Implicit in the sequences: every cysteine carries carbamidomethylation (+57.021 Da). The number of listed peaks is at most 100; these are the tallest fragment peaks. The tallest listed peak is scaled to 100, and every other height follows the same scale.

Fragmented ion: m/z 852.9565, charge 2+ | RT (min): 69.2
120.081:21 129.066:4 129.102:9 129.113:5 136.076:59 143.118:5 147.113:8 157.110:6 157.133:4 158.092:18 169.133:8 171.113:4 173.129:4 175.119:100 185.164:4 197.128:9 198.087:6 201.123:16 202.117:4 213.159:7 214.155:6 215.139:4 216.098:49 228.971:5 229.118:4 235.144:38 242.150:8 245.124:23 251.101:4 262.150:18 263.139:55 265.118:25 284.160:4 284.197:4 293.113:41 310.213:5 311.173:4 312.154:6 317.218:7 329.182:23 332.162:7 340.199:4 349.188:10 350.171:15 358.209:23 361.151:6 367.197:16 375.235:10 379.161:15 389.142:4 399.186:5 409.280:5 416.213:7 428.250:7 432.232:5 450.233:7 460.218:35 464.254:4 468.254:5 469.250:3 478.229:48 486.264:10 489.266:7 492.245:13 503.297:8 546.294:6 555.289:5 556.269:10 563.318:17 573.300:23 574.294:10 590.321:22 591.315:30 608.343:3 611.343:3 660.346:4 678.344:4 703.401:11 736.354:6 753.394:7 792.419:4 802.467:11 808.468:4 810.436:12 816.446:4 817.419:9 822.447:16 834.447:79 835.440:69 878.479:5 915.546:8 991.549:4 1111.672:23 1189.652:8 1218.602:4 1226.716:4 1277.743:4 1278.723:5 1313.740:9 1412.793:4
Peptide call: YEVSDPVIVLTGN[+0.9840]GLK (high, 95%)
Elemental formula: C77H125N17O26
Monoisotopic mass: 1703.8982 Da
Matched intensity: 18%
Cleavages seen: 11 of 15
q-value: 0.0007
Precursor neutral mass: 1703.898 Da
Residues the ladder does not order: Y1-E2, P6-V7, G12-N13, G14-L15
Ion assignments: 129.102 [y1-H2O], 136.076 [Y immonium], 147.113 [y1], 265.118 [a2], 293.113 [b2], 317.218 [y3], 489.266 [y5], 590.321 [y6], 703.401 [y7], 802.467 [y8], 915.546 [y9], 1111.672 [y11], 1226.716 [y12], 1313.740 [y13], 1412.793 [y14]

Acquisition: Recorded for this sample: organism: Metallosphaera javensis; material: whole cells; treatment: none (host monoculture). Digestion: trypsin. Precursors were fragmented using HCD; instrument: Orbitrap Exploris 480.